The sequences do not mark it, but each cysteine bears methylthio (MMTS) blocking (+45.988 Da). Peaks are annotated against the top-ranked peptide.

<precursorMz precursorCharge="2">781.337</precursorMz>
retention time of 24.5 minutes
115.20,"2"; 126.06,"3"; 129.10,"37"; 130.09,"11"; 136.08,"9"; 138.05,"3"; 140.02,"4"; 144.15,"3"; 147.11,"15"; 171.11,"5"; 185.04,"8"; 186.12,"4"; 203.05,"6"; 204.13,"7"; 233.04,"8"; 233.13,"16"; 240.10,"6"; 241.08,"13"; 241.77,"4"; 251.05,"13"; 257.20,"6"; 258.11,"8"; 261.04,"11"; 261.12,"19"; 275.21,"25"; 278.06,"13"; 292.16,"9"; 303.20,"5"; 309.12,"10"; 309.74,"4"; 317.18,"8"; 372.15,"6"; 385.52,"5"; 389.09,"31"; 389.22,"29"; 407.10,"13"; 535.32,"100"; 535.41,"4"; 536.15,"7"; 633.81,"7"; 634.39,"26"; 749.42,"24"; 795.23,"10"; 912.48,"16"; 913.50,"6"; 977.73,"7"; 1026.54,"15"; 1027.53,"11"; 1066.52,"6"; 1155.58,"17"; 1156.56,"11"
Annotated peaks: 147.11 (y1 +K) | 275.21 (y2 +K) | 535.32 (y4 +PY) | 634.39 (y5 +V) | 749.42 (y6 +D) | 912.48 (y7 +Y) | 1026.54 (y8 +N) | 1155.58 (y9 +E) | 407.10 (b3 +ECQ) | 536.15 (b4 +E) | 129.10 (y1-H2O) | 130.09 (y1-NH3) | 257.20 (y2-H2O) | 633.81 (y10-NH3^2+) | 261.04 (b2-H2O) | 389.09 (b3-H2O) | 795.23 (b6-H2O) | 251.05 (a2) | 233.13 (internal PY-CO) | 240.10 (internal QE-H2O) | 258.11 (internal QE) | 261.12 (internal PY) | 278.06 (internal CQ) | 292.16 (internal YK) | 372.15 (internal QEN) | 389.22 (internal PYK) | 136.08 (imm Y)
Top candidate: ECQENYDVPYKK (confident, 98%)
Formula: C67H100N16O23S2 | Theoretical neutral mass: 1560.6589 Da | Intensity explained: 77% | Residues whose order the peaks leave open: E1-Q3, P9-Y10

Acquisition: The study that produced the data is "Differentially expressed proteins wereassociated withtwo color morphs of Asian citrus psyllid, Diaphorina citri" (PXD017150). The sample was sourced from Diaphorina citri. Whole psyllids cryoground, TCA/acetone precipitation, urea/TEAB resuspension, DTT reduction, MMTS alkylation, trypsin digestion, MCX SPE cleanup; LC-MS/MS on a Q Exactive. Protein digestion was performed with trypsin. Instrument = Q Exactive.